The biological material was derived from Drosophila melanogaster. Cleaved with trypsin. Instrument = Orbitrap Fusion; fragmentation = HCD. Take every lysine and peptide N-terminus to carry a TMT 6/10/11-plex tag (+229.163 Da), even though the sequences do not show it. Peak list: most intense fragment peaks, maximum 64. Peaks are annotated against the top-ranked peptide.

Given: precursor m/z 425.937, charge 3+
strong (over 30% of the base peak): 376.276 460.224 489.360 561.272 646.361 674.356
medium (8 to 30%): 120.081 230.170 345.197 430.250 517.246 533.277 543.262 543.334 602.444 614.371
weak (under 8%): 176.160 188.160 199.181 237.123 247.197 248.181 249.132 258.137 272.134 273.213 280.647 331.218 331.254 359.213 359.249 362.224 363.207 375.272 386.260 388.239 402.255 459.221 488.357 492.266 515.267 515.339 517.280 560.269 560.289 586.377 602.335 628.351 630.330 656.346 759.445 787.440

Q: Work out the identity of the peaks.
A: y(1) 376.28; y(2) 489.36; y(3) 602.44; b(1) 345.20; b(2) 460.22; b(3) 561.27; b(4) 674.36; b(5) 787.44; y(1)-NH3 359.25; b(3)-H2O 543.26; b(4)-H2O 656.35; a(3) 533.28; a(4) 646.36; a(5) 759.45; tag ion 230.17

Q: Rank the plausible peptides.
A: DDTLLLK - 0.98

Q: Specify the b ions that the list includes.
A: b1, b2, b3, b4 and b5.

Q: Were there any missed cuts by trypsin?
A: None present.